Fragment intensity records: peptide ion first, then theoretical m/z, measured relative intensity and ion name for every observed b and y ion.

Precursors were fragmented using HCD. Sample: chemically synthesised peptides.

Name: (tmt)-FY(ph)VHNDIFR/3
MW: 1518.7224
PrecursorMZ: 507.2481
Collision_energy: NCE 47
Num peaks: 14
175.119 67 y1
322.187 18 y2
377.239 100 b1
401.204 3 y6²⁺
428.701 7 b4²⁺
435.271 45 y3
485.723 5 b5²⁺
543.236 8 b6²⁺
550.298 13 y4
620.268 77 b2
664.341 24 y5
719.337 17 b3
801.400 7 y6
900.469 2 y7

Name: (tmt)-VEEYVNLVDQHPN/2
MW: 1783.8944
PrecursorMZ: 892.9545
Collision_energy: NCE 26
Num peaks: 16
230.114 40 y2
329.239 8 b1
367.172 20 y3
458.281 4 b2
495.231 24 y4
587.324 4 b3
610.258 8 y5
750.387 4 b4
778.401 100 b11²⁺
826.928 8 b12²⁺
849.456 8 b5
963.498 8 b6
1076.583 4 b7
1175.651 4 b8
1290.678 8 b9
1418.736 4 b10

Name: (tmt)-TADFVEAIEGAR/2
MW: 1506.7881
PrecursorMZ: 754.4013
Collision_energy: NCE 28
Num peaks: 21
175.119 23 y1
303.178 56 y3
331.218 23 b1
402.255 15 b2
432.220 5 y4
517.282 100 b3
545.304 3 y5
616.341 33 y6
664.350 11 b4
745.384 85 y7
763.419 14 b5
844.452 7 y8
892.461 24 b6
963.498 17 b7
991.521 58 y9
1076.583 12 b8
1106.548 11 y10
1177.585 16 y11
1205.625 22 b9
1262.647 3 b10
1333.684 9 b11

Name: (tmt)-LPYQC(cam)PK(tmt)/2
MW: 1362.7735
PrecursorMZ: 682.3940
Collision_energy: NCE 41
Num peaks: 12
343.254 60 b1
376.276 23 y1
440.307 5 b2
473.328 100 y2
511.271 2 y6²⁺
603.370 7 b3
633.359 34 y3
731.429 9 b4
761.418 15 y4
891.460 5 b5
924.481 9 y5
1021.534 47 y6

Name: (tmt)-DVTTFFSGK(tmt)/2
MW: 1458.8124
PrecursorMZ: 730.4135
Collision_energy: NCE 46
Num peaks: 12
345.197 100 b1
376.276 8 y1
433.297 10 y2
444.266 24 b2
520.329 12 y3
545.313 19 b3
646.361 12 b4
667.398 6 y4
793.429 4 b5
814.466 3 y5
915.514 1 y6
940.498 1 b6

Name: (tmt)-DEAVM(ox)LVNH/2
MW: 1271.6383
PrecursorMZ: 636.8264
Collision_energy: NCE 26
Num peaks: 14
156.077 91 y1
270.120 100 y2
345.197 4 b1
369.188 13 y3
474.240 9 b2
482.272 7 y4
545.277 11 b3
629.308 26 y5
644.345 39 b4
728.376 4 y6
791.381 37 b5
904.465 37 b6
1003.533 57 b7
1117.576 39 b8

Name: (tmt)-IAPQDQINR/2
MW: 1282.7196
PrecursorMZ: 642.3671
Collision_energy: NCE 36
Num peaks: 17
175.119 37 y1
289.162 6 y2
343.254 78 b1
402.246 6 y3
414.291 92 b2
435.725 5 y7²⁺
471.244 2 y8²⁺
511.344 3 b3
530.305 100 y4
639.403 21 b4
645.331 7 y5
754.430 65 b5
773.390 4 y6
870.443 64 y7
882.488 31 b6
941.480 66 y8
995.572 7 b7

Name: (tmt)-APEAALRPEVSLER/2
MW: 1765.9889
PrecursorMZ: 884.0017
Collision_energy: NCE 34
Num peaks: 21
175.119 100 y1
301.207 89 b1
304.162 7 y2
469.785 7 b7²⁺
504.278 4 y4
527.303 28 b3
582.832 9 b9²⁺
598.340 13 b4
603.346 35 y5
620.854 46 y11²⁺
669.377 15 b5
732.425 9 b12²⁺
733.902 30 y13²⁺
782.461 11 b6
796.946 50 b13²⁺
829.441 39 y7
938.562 15 b7
1164.657 15 b9
1240.701 7 y11
1466.796 11 y13
1592.885 22 b13

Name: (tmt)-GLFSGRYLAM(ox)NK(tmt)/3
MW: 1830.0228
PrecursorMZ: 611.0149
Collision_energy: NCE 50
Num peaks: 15
287.192 79 b1
319.181 2 y3²⁺
376.276 39 y1
400.276 100 b2
424.253 34 b6²⁺
490.319 37 y2
547.344 82 b3
562.327 6 b8²⁺
597.845 4 b9²⁺
634.376 44 b4
691.398 33 b5
847.499 1 b6
1010.562 5 b7
1123.646 3 b8
1140.640 3 y7